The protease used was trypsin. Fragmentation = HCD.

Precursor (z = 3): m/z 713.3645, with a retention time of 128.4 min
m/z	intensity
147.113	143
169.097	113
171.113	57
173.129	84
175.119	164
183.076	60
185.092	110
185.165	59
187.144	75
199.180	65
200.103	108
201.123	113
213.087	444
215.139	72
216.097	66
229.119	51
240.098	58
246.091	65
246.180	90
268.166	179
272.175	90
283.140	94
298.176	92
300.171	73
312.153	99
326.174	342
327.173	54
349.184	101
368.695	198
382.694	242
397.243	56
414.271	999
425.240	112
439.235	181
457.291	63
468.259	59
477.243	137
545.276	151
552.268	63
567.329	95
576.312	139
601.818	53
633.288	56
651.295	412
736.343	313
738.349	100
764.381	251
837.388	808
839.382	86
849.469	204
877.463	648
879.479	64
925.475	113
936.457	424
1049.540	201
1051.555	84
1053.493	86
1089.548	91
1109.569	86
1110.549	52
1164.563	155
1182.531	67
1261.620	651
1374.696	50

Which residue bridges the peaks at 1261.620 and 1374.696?
Peak-to-peak difference 113.076; matches leucine or isoleucine (L/I), residue mass 113.084.

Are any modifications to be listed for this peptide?
Yes; carbamidomethylation on C13.

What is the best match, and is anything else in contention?
ENRNHLLPDIVTC(cam)VQSSR [almost certain, 99%]

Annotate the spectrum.
173.13: int(VT-28)
175.12: y1
185.09: int(PD-28)
201.12: int(VT)
213.09: int(PD)
216.10: a2
229.12: int(DI)
326.17: int(LPD)
349.18: y3
382.69: b6(2+)
425.24: int(PDIV)
439.24: b7(2+)
477.24: y4
545.28: b9(2+)
576.31: y5
601.82: b10(2+)
633.29: b5-18
651.30: b5
736.34: y6
764.38: b6
837.39: y7
849.47: a7
877.46: b7
936.46: y8
1049.54: y9
1089.55: b9
1164.56: y10
1261.62: y11
1374.70: y12